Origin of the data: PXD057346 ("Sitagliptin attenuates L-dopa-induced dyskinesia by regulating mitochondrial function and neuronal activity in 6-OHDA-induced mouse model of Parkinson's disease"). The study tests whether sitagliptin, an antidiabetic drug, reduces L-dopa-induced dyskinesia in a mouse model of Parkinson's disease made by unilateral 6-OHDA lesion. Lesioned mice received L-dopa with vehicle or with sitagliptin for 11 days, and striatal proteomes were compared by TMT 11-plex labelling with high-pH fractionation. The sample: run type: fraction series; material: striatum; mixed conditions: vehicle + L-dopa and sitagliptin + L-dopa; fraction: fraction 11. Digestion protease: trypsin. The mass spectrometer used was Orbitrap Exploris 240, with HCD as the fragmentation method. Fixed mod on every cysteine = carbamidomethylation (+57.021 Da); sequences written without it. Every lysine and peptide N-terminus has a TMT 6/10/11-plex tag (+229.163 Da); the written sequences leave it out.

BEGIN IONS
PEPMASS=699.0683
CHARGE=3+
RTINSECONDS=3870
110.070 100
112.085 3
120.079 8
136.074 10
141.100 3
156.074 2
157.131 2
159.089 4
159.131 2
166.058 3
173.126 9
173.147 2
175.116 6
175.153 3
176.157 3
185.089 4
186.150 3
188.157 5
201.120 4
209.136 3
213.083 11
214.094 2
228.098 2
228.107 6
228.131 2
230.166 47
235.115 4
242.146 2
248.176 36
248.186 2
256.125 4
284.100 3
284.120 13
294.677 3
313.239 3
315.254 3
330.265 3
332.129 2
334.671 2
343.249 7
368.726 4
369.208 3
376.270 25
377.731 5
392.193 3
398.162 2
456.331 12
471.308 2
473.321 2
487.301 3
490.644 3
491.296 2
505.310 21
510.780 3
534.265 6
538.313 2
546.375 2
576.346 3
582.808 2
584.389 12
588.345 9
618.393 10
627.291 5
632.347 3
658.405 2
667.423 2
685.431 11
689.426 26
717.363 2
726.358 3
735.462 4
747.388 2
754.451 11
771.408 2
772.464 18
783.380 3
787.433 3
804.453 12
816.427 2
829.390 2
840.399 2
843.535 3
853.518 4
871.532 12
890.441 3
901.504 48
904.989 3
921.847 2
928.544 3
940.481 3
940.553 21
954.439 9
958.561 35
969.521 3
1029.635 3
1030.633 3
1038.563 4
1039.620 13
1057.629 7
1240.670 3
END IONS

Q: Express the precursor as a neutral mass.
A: Subtract 1.00728 from the m/z and multiply the result by 3: 2094.183 Da.

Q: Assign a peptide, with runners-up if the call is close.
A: LLQTSVSVHPDAIEK
Match confidence: 0.99

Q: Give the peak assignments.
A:
m/z 110.07: immonium H
m/z 185.09: internal-PD-CO
m/z 213.08: internal-PD
m/z 230.17: whole tag
m/z 235.12: internal-HP
m/z 242.15: internal-LQ
m/z 284.12: internal-PDA
m/z 315.25: a1
m/z 343.25: b1
m/z 376.27: y1
m/z 456.33: b2
m/z 487.30: y2-H2O
m/z 505.31: y2
m/z 510.78: y7-H2O²⁺
m/z 584.39: b3
m/z 618.39: y3
m/z 667.42: b4-H2O
m/z 685.43: b4
m/z 689.43: y4
m/z 754.45: b5-H2O
m/z 772.46: b5
m/z 787.43: y5-NH3
m/z 804.45: y5
m/z 843.54: a6
m/z 853.52: b6-H2O
m/z 871.53: b6
m/z 901.50: y6
m/z 940.55: b7-H2O
m/z 958.56: b7
m/z 1029.64: a8
m/z 1030.63: a8+i
m/z 1038.56: y7
m/z 1039.62: b8-H2O
m/z 1057.63: b8

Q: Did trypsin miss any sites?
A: The peptide contains none.

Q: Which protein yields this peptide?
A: ELMO domain-containing protein 1 (Elmod1, Q3V1U8), residues 65 to 79.